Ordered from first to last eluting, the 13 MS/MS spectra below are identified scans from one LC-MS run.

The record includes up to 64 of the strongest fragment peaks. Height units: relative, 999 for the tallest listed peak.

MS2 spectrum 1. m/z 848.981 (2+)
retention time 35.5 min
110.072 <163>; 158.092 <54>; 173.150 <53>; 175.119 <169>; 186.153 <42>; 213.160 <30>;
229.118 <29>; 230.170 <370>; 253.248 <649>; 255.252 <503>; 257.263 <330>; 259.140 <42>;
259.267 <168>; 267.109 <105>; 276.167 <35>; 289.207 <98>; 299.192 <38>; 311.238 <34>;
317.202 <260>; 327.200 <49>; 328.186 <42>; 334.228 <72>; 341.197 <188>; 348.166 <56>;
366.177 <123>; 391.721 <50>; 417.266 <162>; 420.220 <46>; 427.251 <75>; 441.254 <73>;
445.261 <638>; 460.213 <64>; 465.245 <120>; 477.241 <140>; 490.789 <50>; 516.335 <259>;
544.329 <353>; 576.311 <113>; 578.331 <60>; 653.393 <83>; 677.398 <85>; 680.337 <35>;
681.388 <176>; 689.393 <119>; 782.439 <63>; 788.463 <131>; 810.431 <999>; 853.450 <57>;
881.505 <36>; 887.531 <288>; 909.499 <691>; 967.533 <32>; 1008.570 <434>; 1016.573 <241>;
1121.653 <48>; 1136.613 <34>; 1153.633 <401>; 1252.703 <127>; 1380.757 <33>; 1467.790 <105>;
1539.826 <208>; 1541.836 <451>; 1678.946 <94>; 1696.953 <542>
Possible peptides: {"[+229.1629]-SQVHEVVLVGGSTR": "99%"}
Intensity explained: 70%
Peak labels: {"110.072": "H immonium", "158.092": "y1-NH3", "175.119": "y1", "213.160": "internal VL", "229.118": "internal EV", "230.170": "intact tag", "259.140": "y2-NH3", "267.109": "internal HE", "276.167": "y2", "289.207": "a1", "317.202": "b1", "327.200": "internal LVGG", "328.186": "internal EVV", "348.166": "internal VHE-H2O", "366.177": "internal VHE", "417.266": "a2", "420.220": "y4", "427.251": "b2-H2O", "445.261": "b2", "460.213": "y5-NH3", "465.245": "internal VHEV", "477.241": "y5", "516.335": "a3", "544.329": "b3", "576.311": "y6", "653.393": "a4", "681.388": "b4", "689.393": "y7", "782.439": "a5", "788.463": "y8", "810.431": "b5", "881.505": "a6", "887.531": "y9", "909.499": "b6", "1008.570": "b7", "1016.573": "y10", "1121.653": "b8", "1136.613": "y11-NH3", "1153.633": "y11", "1252.703": "y12", "1380.757": "y13", "1696.953": "p"}

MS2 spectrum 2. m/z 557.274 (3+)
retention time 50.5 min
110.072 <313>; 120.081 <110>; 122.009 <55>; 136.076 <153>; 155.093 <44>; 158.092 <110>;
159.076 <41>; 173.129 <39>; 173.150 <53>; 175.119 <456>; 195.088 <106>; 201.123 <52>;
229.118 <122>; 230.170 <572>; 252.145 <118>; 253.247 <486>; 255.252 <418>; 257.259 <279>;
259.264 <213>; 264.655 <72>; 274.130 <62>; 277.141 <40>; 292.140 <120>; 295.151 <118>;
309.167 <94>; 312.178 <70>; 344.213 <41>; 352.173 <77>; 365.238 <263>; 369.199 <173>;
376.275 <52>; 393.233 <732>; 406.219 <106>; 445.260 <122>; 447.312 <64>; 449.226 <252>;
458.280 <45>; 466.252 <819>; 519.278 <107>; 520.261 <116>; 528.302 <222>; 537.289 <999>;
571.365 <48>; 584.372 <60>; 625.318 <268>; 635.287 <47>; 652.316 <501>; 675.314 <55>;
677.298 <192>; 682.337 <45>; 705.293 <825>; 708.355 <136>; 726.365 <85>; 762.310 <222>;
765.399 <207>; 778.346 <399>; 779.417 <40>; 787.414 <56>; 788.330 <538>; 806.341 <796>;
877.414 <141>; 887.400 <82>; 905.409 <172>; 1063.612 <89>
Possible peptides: {"[+229.1629]-YYC[+45.9877]TVIDAPGHR": "90%"}
Peak labels: {"110.072": "H immonium", "136.076": "Y immonium", "158.092": "y1-NH3", "173.129": "internal TV-CO", "175.119": "y1", "195.088": "internal GH", "201.123": "internal TV", "229.118": "internal ID", "230.170": "intact tag", "292.140": "internal PGH", "295.151": "y2-NH3", "312.178": "y2", "352.173": "y3-NH3", "365.238": "a1", "369.199": "y3", "393.233": "b1", "449.226": "y4-NH3", "466.252": "y4", "520.261": "y5-NH3", "528.302": "a2", "537.289": "y5", "635.287": "y6-NH3", "652.316": "y6", "677.298": "a3", "705.293": "b3", "765.399": "y7", "778.346": "a4", "788.330": "b4-H2O", "806.341": "b4", "877.414": "a5", "887.400": "b5-H2O", "905.409": "b5"}

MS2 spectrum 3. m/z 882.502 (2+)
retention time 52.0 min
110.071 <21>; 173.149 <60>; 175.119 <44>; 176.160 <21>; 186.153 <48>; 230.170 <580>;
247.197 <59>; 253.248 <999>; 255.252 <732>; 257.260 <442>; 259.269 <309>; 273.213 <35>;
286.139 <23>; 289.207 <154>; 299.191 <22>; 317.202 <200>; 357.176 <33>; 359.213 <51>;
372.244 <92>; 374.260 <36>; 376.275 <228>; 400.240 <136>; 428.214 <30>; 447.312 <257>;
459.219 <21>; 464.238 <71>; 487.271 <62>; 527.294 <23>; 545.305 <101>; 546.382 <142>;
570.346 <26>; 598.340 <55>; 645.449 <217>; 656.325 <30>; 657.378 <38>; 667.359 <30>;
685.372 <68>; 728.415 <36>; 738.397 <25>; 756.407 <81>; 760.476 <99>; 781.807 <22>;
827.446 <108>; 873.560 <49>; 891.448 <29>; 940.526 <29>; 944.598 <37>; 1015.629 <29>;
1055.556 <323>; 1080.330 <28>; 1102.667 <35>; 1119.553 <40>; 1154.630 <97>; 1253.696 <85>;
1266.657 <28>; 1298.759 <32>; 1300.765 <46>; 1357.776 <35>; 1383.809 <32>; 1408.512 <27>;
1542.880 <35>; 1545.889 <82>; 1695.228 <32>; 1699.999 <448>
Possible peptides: {"[+229.1629]-SM[+15.9949]PTSAALDVVAK[+229.1629]": "99%"}
Intensity explained: 45%
Peak labels: {"230.170": "intact tag", "286.139": "internal PTS", "289.207": "a1", "317.202": "b1", "357.176": "internal PTSA", "376.275": "y1", "400.240": "b2-CH4SO", "428.214": "internal PTSAA", "447.312": "y2", "464.238": "b2", "546.382": "y3", "598.340": "b4-CH4SO", "645.449": "y4", "685.372": "b5-CH4SO", "756.407": "b6-CH4SO", "760.476": "y5", "827.446": "b7-CH4SO", "873.560": "y6", "891.448": "b7", "940.526": "b8-CH4SO", "944.598": "y7", "1015.629": "y8", "1055.556": "b9-CH4SO", "1102.667": "y9", "1119.553": "b9", "1154.630": "b10-CH4SO", "1253.696": "b11-CH4SO", "1300.765": "y11", "1383.809": "y12-CH4SO"}

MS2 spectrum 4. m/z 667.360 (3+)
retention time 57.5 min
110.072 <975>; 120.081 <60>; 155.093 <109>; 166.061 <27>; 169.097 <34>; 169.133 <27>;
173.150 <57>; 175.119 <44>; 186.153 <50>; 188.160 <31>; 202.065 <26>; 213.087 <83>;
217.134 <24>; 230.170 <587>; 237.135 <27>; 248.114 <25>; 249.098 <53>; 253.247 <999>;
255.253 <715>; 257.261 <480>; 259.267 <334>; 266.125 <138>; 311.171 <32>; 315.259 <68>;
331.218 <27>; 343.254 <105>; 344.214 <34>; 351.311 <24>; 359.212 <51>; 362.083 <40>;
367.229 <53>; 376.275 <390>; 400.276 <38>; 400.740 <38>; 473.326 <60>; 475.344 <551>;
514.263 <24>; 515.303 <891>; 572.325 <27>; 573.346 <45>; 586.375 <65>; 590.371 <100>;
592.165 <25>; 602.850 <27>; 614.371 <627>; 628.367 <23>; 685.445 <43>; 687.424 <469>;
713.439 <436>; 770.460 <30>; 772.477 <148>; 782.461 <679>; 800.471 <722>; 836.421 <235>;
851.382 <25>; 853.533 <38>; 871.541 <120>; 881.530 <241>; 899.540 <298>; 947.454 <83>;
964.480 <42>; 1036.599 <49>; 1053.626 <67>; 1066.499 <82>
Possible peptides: {"[+229.1629]-LGDVVSVHQC[+45.9877]PDVK[+229.1629]": "90%"}
Taxon: Pisum sativum
Peak labels: {"110.072": "H immonium", "213.087": "internal PD", "230.170": "intact tag", "237.135": "internal VH", "266.125": "internal HQ", "315.259": "a1", "343.254": "b1", "344.214": "y4²⁺", "362.083": "internal C[+45.9877]PD", "376.275": "y1", "400.276": "b2", "475.344": "y2", "515.303": "b3", "573.346": "y3-NH3", "586.375": "a4", "590.371": "y3", "614.371": "b4", "685.445": "a5", "687.424": "y4", "713.439": "b5", "772.477": "a6", "782.461": "b6-H2O", "800.471": "b6", "836.421": "y5", "871.541": "a7", "881.530": "b7-H2O", "899.540": "b7", "947.454": "y6-NH3", "964.480": "y6", "1036.599": "b8"}

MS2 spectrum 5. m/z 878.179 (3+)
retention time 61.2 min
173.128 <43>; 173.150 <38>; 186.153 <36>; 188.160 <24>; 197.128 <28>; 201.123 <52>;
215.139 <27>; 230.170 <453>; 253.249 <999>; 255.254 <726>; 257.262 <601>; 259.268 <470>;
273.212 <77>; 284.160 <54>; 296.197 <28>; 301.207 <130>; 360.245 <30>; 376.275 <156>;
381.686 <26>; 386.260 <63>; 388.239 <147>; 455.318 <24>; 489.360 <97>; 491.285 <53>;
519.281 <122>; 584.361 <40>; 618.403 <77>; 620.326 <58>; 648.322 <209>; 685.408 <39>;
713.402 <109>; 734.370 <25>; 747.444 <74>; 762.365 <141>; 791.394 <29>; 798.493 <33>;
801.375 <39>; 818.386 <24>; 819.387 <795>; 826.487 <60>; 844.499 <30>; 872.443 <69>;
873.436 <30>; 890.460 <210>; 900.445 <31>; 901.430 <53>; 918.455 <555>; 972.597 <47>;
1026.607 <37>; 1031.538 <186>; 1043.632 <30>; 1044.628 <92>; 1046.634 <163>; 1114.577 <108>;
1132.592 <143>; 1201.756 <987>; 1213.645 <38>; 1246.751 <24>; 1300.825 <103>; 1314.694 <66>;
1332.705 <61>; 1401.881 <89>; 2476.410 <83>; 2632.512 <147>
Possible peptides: {"[+229.1629]-ASMENGVLTVTVPK[+229.1629]EEIK[+229.1629]": "98%"}
Intensity explained: 61%
Peak labels: {"173.128": "internal TV-CO", "197.128": "internal VP", "201.123": "internal TV", "215.139": "internal LT", "230.170": "intact tag", "273.212": "a1", "301.207": "b1", "360.245": "a2", "376.275": "y1", "388.239": "b2", "455.318": "internal PK[+229.1629]", "489.360": "y2", "491.285": "a3", "519.281": "b3", "584.361": "internal PK[+229.1629]E", "618.403": "y3", "620.326": "a4", "648.322": "b4", "713.402": "internal PK[+229.1629]EE", "734.370": "a5", "747.444": "y4", "762.365": "b5", "791.394": "a6", "801.375": "b6-H2O", "819.387": "b6", "826.487": "internal PK[+229.1629]EEI", "890.460": "a7", "900.445": "b7-H2O", "901.430": "b7-NH3", "918.455": "b7", "1031.538": "b8", "1114.577": "b9-H2O", "1132.592": "b9", "1201.756": "y6", "1213.645": "b10-H2O", "1300.825": "y7", "1314.694": "b11-H2O", "1332.705": "b11", "1401.881": "y8", "2632.512": "p"}

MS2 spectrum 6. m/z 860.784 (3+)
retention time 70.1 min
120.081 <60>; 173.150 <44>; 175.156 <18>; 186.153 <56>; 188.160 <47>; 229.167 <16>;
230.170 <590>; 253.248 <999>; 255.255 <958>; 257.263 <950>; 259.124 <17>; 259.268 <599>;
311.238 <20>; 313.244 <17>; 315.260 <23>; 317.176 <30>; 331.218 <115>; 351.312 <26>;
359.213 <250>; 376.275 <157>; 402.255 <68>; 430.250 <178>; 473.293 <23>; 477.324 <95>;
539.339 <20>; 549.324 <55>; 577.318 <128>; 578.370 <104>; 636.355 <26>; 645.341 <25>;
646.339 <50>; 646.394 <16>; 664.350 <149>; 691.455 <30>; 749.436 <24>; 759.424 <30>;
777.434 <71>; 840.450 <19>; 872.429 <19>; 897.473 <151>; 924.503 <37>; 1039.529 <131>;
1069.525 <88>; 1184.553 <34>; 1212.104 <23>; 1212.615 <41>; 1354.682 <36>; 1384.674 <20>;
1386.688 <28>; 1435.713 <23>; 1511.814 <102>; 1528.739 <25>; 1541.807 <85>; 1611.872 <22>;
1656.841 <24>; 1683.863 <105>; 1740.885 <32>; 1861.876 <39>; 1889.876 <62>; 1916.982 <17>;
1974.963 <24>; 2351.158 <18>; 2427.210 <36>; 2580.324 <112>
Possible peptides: {"[+229.1629]-EAFSLFDK[+229.1629]DGDGC[+45.9877]ITTK[+229.1629]": "90%"}
Peak labels: {"120.081": "F immonium", "230.170": "intact tag", "331.218": "a1", "359.213": "b1", "376.275": "y1", "402.255": "a2", "430.250": "b2", "477.324": "y2", "549.324": "a3", "577.318": "b3", "578.370": "y3", "636.355": "a4", "645.341": "internal DK[+229.1629]DG", "646.339": "b4-H2O", "664.350": "b4", "691.455": "y4", "749.436": "a5", "759.424": "b5-H2O", "777.434": "b5", "840.450": "y5", "897.473": "y6", "924.503": "b6", "1039.529": "b7", "1069.525": "y8", "1184.553": "y9", "1511.814": "b9", "1541.807": "y10", "1656.841": "y11", "1683.863": "b11", "1740.885": "b12", "1861.876": "a13", "1889.876": "b13", "1916.982": "y13", "2580.324": "p"}

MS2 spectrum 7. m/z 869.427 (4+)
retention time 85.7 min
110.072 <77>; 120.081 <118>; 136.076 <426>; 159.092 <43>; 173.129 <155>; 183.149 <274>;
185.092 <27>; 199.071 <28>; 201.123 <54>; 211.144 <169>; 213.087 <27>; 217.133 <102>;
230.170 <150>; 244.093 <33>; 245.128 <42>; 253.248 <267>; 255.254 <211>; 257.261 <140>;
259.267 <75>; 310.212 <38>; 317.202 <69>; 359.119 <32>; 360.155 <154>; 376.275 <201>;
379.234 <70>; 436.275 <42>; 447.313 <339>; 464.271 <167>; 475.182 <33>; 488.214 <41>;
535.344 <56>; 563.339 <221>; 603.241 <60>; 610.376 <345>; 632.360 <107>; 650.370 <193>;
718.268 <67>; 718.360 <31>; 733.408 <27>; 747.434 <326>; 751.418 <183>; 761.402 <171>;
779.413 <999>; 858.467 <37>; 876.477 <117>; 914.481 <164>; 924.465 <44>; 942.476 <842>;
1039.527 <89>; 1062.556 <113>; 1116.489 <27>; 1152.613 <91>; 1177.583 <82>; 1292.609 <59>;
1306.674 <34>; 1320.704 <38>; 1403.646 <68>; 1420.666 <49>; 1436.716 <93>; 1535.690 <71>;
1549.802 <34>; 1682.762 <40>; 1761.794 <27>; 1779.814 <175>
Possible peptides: {"[+229.1629]-SFVSEYPIVSIEDPFDQDDWEHYAK[+229.1629]": "99%"}
Intensity explained: 88%
Taxon: Pisum sativum
Peak labels: {"110.072": "H immonium", "120.081": "F immonium", "136.076": "Y immonium", "159.092": "W immonium", "173.129": "internal SI-CO", "183.149": "internal PI-CO", "185.092": "internal DP-CO", "201.123": "internal SI", "211.144": "internal PI", "213.087": "internal DP", "217.133": "internal PF-CO", "230.170": "intact tag", "244.093": "internal DQ", "245.128": "internal PF", "310.212": "internal PIV", "317.202": "b1", "359.119": "internal DQD", "360.155": "internal DPF", "376.275": "y1", "436.275": "a2", "447.313": "y2", "464.271": "b2", "475.182": "internal DPFD", "488.214": "internal PFDQ", "535.344": "a3", "563.339": "b3", "603.241": "internal PFDQD", "610.376": "y3", "632.360": "b4-H2O", "650.370": "b4", "718.268": "internal PFDQDD", "747.434": "y4", "751.418": "a5", "761.402": "b5-H2O", "779.413": "b5", "858.467": "y5-H2O", "876.477": "y5", "914.481": "a6", "924.465": "b6-H2O", "942.476": "b6", "1039.527": "b7", "1062.556": "y6", "1152.613": "b8", "1177.583": "y7", "1292.609": "y8", "1320.704": "b10-H2O", "1403.646": "y9-NH3", "1420.666": "y9", "1535.690": "y10", "1682.762": "y11", "1761.794": "y12-H2O", "1779.814": "y12"}

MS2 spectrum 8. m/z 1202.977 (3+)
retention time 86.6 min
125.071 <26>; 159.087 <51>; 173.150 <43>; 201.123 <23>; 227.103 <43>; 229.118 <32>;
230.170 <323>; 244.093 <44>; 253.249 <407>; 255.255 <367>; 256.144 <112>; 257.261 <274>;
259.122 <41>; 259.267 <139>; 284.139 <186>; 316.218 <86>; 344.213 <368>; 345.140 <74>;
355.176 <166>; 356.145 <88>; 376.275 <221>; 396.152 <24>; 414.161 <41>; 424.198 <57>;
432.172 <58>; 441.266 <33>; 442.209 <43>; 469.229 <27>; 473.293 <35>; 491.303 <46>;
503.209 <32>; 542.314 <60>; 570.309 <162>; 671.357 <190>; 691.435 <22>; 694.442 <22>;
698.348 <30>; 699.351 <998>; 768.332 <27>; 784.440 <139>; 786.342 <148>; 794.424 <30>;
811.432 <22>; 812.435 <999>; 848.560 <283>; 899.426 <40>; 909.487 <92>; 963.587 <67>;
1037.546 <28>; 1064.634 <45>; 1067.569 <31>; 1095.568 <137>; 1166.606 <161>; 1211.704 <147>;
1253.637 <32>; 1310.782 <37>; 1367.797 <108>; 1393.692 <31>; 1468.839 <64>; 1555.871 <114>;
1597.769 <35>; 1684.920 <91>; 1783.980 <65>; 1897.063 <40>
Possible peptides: {"[+229.1629]-NPEEIPWASTGADIIVESTGVFTDK[+229.1629]DK[+229.1629]": "99%"}
Intensity explained: 76%
Peak labels: {"201.123": "internal DI-CO", "227.103": "internal PE", "229.118": "internal DI", "230.170": "intact tag", "244.093": "internal GAD", "256.144": "internal PW-CO", "284.139": "internal PW", "316.218": "a1", "344.213": "b1", "345.140": "internal TGAD", "355.176": "internal PWA", "356.145": "internal PEE", "376.275": "y1", "441.266": "b2", "442.209": "internal PWAS", "469.229": "internal PEEI", "473.293": "y2-H2O", "491.303": "y2", "542.314": "a3", "570.309": "b3", "671.357": "a4", "699.351": "b4", "784.440": "a5", "794.424": "b5-H2O", "812.435": "b5", "848.560": "y3", "909.487": "b6", "963.587": "y4", "1064.634": "y5", "1067.569": "a7", "1095.568": "b7", "1166.606": "b8", "1211.704": "y6", "1253.637": "b9", "1310.782": "y7", "1367.797": "y8", "1393.692": "b11-H2O", "1468.839": "y9", "1555.871": "y10", "1597.769": "b13", "1684.920": "y11", "1783.980": "y12", "1897.063": "y13"}

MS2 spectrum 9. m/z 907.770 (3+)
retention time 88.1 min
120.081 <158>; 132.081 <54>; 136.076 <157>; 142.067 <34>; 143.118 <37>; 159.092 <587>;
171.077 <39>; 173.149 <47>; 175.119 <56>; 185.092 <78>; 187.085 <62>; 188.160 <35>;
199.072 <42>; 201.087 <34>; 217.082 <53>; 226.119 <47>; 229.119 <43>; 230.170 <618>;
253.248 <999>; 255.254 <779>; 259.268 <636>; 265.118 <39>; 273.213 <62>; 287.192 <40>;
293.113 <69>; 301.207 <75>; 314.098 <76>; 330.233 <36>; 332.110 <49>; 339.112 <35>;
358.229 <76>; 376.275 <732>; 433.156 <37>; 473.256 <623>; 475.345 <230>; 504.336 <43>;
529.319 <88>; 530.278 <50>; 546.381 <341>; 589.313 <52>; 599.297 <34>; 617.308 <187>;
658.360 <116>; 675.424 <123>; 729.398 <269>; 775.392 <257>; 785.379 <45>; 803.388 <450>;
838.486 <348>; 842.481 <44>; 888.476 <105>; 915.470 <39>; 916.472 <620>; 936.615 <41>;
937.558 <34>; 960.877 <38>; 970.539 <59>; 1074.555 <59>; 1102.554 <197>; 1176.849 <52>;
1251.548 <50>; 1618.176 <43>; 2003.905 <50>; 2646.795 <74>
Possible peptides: {"[+229.1629]-GADGSWLWC[+45.9877]TTDDTVYEAVK[+229.1629]": "90%"}
Taxon: Pisum sativum
Peak labels: {"136.076": "Y immonium", "159.092": "W immonium", "199.072": "internal TD-H2O", "201.087": "internal EA", "217.082": "internal TD", "230.170": "intact tag", "265.118": "internal YE-CO", "287.192": "b1", "293.113": "internal YE", "314.098": "internal TDD-H2O", "330.233": "a2", "332.110": "internal TDD", "358.229": "b2", "376.275": "y1", "433.156": "internal TTDD", "473.256": "b3", "475.345": "y2", "530.278": "b4", "546.381": "y3", "589.313": "a5", "599.297": "b5-H2O", "617.308": "b5", "675.424": "y4", "775.392": "a6", "785.379": "b6-H2O", "803.388": "b6", "838.486": "y5", "888.476": "a7", "916.472": "b7", "937.558": "y6", "1074.555": "a8", "1102.554": "b8", "1251.548": "b9"}

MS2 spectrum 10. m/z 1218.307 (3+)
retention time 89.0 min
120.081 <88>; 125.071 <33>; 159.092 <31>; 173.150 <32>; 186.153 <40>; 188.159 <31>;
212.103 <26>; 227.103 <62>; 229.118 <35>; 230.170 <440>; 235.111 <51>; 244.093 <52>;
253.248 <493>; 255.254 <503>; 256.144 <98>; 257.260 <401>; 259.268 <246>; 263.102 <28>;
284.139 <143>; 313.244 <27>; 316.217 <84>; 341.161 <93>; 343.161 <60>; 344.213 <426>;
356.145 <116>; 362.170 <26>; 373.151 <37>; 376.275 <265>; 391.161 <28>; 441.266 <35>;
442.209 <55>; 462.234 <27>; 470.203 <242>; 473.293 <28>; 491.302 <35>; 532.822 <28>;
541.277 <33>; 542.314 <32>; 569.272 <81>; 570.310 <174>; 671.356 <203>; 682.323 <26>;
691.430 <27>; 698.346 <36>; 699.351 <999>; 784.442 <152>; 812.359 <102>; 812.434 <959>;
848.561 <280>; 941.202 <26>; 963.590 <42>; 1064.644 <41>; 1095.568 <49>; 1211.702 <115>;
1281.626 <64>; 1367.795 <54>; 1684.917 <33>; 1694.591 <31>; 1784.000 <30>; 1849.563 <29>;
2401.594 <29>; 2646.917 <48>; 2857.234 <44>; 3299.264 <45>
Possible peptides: {"[+229.1629]-NPEEIPWGEVGADFVVESTGVFTDK[+229.1629]DK[+229.1629]": "99%"}
Intensity explained: 71%
Peak labels: {"120.081": "F immonium", "159.092": "W immonium", "227.103": "internal PE", "229.118": "internal EV", "230.170": "intact tag", "244.093": "internal GAD", "256.144": "internal PW-CO", "263.102": "internal DF", "284.139": "internal PW", "316.217": "a1", "341.161": "internal PWG", "343.161": "internal GEVG", "344.213": "b1", "356.145": "internal PEE", "362.170": "internal DFV", "373.151": "internal WGE", "376.275": "y1", "391.161": "internal GADF", "441.266": "b2", "470.203": "internal PWGE", "473.293": "y2-H2O", "491.302": "y2", "532.822": "y5²⁺", "542.314": "a3", "569.272": "internal PWGEV", "570.310": "b3", "671.356": "a4", "682.323": "b4-NH3", "699.351": "b4", "784.442": "a5", "812.434": "b5", "848.561": "y3", "963.590": "y4", "1064.644": "y5", "1095.568": "b7", "1211.702": "y6", "1281.626": "b9", "1367.795": "y8", "1684.917": "y11", "1784.000": "y12"}

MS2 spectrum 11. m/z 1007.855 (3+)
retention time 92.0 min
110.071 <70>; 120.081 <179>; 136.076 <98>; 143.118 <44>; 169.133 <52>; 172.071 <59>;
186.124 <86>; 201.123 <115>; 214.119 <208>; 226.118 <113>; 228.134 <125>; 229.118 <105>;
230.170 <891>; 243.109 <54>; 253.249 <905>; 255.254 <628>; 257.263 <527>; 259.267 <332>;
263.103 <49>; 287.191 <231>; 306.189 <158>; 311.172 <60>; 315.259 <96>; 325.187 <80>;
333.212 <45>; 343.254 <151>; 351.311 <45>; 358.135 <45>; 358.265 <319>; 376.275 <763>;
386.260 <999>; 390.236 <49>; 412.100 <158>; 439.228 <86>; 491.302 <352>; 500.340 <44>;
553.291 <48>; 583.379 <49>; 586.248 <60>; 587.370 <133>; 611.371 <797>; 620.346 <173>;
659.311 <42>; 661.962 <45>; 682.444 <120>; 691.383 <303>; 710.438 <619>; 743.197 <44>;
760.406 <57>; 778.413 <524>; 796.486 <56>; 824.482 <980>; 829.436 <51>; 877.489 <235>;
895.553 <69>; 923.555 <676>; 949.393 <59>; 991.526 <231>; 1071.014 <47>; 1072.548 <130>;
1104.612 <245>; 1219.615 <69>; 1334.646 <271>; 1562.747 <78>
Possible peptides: {"[+229.1629]-GVPQVNVC[+45.9877]FDIDANGILNVSAEDK[+229.1629]": "90%"}
Peak labels: {"120.081": "F immonium", "172.071": "internal NG", "186.124": "internal VN-CO", "201.123": "internal DI-CO", "214.119": "internal VN", "226.118": "internal PQ", "228.134": "internal QV", "229.118": "internal DI", "230.170": "intact tag", "243.109": "internal ANG", "263.103": "internal FD", "287.191": "b1", "325.187": "internal VPQ", "358.135": "internal DANG", "358.265": "a2", "376.275": "y1", "386.260": "b2", "412.100": "internal C[+45.9877]FD", "439.228": "internal PQVN", "491.302": "y2", "583.379": "a4", "611.371": "b4", "620.346": "y3", "682.444": "a5", "691.383": "y4", "710.438": "b5", "760.406": "y5-H2O", "778.413": "y5", "796.486": "a6", "824.482": "b6", "877.489": "y6", "895.553": "a7", "923.555": "b7", "991.526": "y7", "1072.548": "b8", "1104.612": "y8", "1219.615": "b9", "1334.646": "b10", "1562.747": "b12"}

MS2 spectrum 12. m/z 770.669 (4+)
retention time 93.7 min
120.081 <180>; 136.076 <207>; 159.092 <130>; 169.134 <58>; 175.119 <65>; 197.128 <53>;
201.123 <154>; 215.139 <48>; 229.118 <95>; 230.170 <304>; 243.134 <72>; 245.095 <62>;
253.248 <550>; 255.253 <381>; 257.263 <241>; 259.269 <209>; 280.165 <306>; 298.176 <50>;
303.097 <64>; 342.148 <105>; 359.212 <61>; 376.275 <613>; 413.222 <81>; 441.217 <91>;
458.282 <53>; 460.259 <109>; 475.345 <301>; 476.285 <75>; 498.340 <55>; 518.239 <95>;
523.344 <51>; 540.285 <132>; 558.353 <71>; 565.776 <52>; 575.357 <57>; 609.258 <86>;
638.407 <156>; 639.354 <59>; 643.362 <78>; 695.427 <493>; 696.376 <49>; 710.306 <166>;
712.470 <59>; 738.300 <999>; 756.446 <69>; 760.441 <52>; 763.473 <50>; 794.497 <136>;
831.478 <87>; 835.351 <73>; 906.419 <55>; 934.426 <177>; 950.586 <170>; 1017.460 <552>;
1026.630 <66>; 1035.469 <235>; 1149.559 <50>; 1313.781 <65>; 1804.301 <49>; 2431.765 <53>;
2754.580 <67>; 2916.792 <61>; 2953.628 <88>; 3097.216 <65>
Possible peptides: {"[+229.1629]-ETC[+45.9877]EPVTIIETPPM[+15.9949]VVVGVVGYVK[+229.1629]": "90%"}
Taxon: Pisum sativum
Peak labels: {"136.076": "Y immonium", "169.134": "internal PV-CO", "197.128": "internal PV", "201.123": "internal VT", "215.139": "internal TI", "230.170": "intact tag", "243.134": "internal IE", "245.095": "internal PM[+15.9949]", "280.165": "internal PVT-H2O", "298.176": "internal PVT", "342.148": "internal PPM[+15.9949]", "359.212": "b1", "376.275": "y1", "441.217": "internal PPM[+15.9949]V", "460.259": "b2", "475.345": "y2", "540.285": "internal PPM[+15.9949]VV", "609.258": "b3", "638.407": "y3", "639.354": "internal PPM[+15.9949]VVV", "695.427": "y4", "710.306": "a4", "738.300": "b4", "794.497": "y5", "835.351": "b5", "934.426": "b6", "950.586": "y7", "1017.460": "b7-H2O", "1035.469": "b7"}

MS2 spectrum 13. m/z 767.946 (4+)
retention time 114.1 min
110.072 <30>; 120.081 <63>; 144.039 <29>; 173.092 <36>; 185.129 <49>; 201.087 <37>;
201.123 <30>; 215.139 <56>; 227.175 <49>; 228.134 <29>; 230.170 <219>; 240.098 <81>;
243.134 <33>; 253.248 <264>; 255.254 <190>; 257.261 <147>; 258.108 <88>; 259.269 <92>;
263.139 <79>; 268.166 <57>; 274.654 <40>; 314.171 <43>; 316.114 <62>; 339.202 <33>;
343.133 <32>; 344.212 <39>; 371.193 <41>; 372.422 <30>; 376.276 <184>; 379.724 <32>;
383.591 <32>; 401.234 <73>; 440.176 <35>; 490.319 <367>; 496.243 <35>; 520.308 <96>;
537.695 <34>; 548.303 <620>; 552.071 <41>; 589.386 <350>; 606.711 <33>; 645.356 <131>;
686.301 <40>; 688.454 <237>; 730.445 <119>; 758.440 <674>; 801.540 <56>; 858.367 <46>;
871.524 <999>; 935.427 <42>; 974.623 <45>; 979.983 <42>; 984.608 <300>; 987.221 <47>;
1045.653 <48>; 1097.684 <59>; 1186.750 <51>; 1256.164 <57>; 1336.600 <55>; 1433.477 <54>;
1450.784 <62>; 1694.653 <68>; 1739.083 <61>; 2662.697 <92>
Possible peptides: {"[+229.1629]-NGFPILIIAEDIEQEALATLVVNK[+229.1629]": "99%"}
Intensity explained: 71%
Taxon: Pisum sativum
Peak labels: {"120.081": "F immonium", "173.092": "internal AT", "185.129": "internal IA", "201.087": "internal AE", "215.139": "internal TL", "227.175": "internal IL", "230.170": "intact tag", "240.098": "internal EQ-H2O", "243.134": "internal IE", "258.108": "internal EQ", "314.171": "internal IAE", "316.114": "internal AED", "344.212": "b1", "371.193": "internal IEQ", "376.276": "y1", "401.234": "b2", "490.319": "y2", "520.308": "a3", "548.303": "b3", "589.386": "y3", "645.356": "b4", "688.454": "y4", "730.445": "a5", "758.440": "b5", "801.540": "y5", "871.524": "b6", "984.608": "b7", "1097.684": "b8"}

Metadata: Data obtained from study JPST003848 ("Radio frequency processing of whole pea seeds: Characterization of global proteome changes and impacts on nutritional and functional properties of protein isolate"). Species: Lathyrus oleraceus subsp. oleraceus. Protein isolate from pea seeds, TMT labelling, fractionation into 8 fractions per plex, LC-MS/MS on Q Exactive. Sample conditions: material: seed protein isolate. Protein digestion was performed with trypsin. MS used: Q Exactive.